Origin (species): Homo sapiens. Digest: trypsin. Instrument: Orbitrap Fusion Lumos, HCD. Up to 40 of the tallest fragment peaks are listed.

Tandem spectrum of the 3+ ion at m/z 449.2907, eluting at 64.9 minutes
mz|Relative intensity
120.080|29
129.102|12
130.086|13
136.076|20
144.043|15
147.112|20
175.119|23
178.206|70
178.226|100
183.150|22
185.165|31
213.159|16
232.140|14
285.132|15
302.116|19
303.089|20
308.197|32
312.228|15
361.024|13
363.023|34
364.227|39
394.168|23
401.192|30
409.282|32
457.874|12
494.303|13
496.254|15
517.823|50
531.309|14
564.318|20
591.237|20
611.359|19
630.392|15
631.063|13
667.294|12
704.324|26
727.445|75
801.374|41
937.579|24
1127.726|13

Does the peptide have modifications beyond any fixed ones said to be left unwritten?
Yes, list a diglycine remnant of ubiquitin on K9.

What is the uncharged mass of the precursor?
A neutral mass of 1344.850 Da follows from (m/z − 1.00728) × 3.

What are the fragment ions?
129.102: y1-H2O+, 130.086: y1-NH3+, 147.112: y1+, 185.165: a2+, 213.159: b2+, 308.197: int PPL, 312.228: b3+, 364.227: y6++, 409.282: b4+, 517.823: y9++, 630.392: y5+, 727.445: y6+, 937.579: y8+

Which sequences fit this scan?
1) IVVPPLPGK[GG]ALK: firm, 99%

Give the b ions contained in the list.
b2, b3 and b4.